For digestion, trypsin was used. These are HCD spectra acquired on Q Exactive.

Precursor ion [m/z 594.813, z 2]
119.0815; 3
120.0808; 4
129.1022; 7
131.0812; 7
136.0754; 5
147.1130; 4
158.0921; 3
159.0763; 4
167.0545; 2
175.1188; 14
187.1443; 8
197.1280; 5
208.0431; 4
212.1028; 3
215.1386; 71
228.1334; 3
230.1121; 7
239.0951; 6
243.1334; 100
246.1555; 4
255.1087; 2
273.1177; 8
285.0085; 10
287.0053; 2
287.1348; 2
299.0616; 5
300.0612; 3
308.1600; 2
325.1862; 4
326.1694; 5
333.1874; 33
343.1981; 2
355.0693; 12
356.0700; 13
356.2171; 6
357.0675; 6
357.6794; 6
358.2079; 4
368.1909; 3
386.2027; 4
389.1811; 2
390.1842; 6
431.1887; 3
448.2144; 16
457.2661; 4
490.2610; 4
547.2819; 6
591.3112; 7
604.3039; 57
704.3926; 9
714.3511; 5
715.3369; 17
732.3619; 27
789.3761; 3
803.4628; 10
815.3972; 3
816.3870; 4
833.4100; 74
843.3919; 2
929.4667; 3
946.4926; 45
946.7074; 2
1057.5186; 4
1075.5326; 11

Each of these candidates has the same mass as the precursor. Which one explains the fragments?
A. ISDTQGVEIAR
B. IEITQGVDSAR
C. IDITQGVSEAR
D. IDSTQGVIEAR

Option: B; peptide: IEITQGVDSAR.

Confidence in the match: 99%
Assigned peaks: 131.0812 -> int. SA-CO; 158.0921 -> y1-NH3; 159.0763 -> int. SA; 175.1188 -> y1; 212.1028 -> int. TQ-H2O; 215.1386 -> a2; 230.1121 -> int. TQ; 243.1334 -> b2; 246.1555 -> y2; 287.1348 -> int. TQG; 325.1862 -> int. ITQ-H2O; 333.1874 -> y3; 343.1981 -> int. ITQ; 356.2171 -> b3; 357.6794 -> y7-H2O^2+; 386.2027 -> int. TQGV; 431.1887 -> y4-NH3; 448.2144 -> y4; 457.2661 -> b4; 547.2819 -> y5; 604.3039 -> y6; 714.3511 -> y7-H2O; 715.3369 -> y7-NH3; 732.3619 -> y7; 815.3972 -> y8-H2O; 816.3870 -> y8-NH3; 833.4100 -> y8; 929.4667 -> y9-NH3; 946.4926 -> y9; 1057.5186 -> y10-H2O; 1075.5326 -> y10